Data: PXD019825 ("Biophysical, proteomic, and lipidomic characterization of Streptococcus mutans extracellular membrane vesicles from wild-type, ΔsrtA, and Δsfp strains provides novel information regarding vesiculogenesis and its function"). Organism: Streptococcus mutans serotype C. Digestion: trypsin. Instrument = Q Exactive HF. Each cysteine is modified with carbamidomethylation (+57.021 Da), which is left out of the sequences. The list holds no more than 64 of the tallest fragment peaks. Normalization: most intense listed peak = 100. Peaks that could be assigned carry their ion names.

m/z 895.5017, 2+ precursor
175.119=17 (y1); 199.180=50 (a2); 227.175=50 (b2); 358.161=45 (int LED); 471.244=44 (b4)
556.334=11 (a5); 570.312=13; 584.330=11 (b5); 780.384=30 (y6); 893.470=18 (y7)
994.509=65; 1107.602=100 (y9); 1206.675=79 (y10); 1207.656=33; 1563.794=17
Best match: ILEDIVLTLTLFEDR - very strong
Monoisotopic mass: 1788.9873 Da; Backbone bonds with an ion: 7 of 14; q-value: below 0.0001; Protein match: CRISPR-associated endonuclease Cas9 (cas9, Q8DTE3); Protein's organism: Streptococcus mutans; Neutral mass: 1788.989 Da